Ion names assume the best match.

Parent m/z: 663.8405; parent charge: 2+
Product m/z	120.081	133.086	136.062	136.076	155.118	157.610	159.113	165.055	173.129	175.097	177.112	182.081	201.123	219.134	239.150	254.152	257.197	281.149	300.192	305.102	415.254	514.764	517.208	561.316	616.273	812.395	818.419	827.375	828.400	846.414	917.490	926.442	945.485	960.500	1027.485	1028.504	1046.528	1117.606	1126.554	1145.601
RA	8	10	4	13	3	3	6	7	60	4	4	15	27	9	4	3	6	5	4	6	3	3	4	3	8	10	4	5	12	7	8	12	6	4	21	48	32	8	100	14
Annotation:
182.081  y1
281.149  y2
827.375  y7
926.442  y8
1027.485  y9
1126.554  y10
201.123  b2
300.192  b3
1046.528  b10
1145.601  b11
514.764  b10-H2O++
173.129  a2
1117.606  a11
136.076  imm. Y
Putative peptide: TVVTVRDGMSVY, secure, 99%
Molecular formula: C57H95N15O19S
Matched intensity: 62%
Backbone bonds with an ion: 6 of 11
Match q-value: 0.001
Source protein: Serine/threonine-protein kinase A-Raf (ARAF, P10398)
Neutral mass: 1325.666 Da

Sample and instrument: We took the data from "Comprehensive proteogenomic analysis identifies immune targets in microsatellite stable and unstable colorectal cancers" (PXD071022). Source organism: Homo sapiens. Conditions of this sample: material: primary tumor tissue (colon); clinical group: colorectal adenocarcinoma; extract: HLA class I peptides (W6/32 immunoprecipitation). Enzyme field: none; sample not digested. The experiment used Orbitrap Ascend as its mass spectrometer.